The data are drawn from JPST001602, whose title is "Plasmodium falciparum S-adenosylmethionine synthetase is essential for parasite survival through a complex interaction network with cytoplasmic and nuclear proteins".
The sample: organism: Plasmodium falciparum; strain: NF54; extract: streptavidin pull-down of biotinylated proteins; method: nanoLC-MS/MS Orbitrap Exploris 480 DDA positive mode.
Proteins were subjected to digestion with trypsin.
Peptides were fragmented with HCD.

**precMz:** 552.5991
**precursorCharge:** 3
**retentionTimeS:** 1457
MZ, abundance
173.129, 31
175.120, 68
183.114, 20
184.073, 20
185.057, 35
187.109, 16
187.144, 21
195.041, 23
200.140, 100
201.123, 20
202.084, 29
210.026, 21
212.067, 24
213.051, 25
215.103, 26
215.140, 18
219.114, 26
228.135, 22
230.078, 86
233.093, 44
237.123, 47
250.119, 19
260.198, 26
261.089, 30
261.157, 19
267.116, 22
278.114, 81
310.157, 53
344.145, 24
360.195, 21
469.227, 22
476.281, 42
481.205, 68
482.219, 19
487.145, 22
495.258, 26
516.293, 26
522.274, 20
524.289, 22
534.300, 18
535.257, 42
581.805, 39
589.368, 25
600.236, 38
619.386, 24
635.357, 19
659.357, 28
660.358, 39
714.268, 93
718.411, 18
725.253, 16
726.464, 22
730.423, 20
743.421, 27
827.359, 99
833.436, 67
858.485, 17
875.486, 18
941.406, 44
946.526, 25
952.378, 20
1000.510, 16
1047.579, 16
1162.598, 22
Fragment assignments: 230.078 (b2) | 833.436 (y7) | 476.281 (y4) | 581.805 (y10^2) | 202.084 (a2) | 946.526 (y8) | 589.368 (y5) | 213.051 (b2-17) | 212.067 (b2-18) | 1162.598 (y10) | 524.289 (y9^2) | 718.411 (y6) | 1047.579 (y9)
Rank 1: DNTYDTLDELSNKK (near certain, 99%)
PTMs: none | Elemental formula: C69H110N18O29 | Calculated monoisotopic mass: 1654.7686 Da | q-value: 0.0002 | Observed mass: 1654.775 Da | Residues the ladder does not order: D1-N2, T3-Y4, S11-K14